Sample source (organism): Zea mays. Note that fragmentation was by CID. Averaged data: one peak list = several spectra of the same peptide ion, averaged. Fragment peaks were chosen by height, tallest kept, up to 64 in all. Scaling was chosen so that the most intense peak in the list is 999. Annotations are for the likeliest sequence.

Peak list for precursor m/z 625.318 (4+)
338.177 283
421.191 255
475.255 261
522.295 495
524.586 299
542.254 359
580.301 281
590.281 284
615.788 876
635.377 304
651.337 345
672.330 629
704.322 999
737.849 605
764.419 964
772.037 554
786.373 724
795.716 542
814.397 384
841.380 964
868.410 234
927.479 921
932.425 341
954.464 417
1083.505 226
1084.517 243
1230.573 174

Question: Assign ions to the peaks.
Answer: 338.177 [int(SLH)], 421.191 [y7++], 475.255 [y4], 522.295 [b5], 524.586 [y13+++], 542.254 [y9++], 590.281 [y5], 615.788 [y10++], 635.377 [b6], 672.330 [y11++], 704.322 [y6], 737.849 [y12++], 764.419 [b7], 772.037 [y19+++], 786.373 [y13++], 795.716 [y20+++], 841.380 [y7], 927.479 [b8], 932.425 [y15++], 954.464 [y8], 1083.505 [y9], 1084.517 [y9 13C], 1230.573 [y10]

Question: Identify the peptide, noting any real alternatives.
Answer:
1. LASLHIEYPMLFELHNDATQR (prob. 0.99)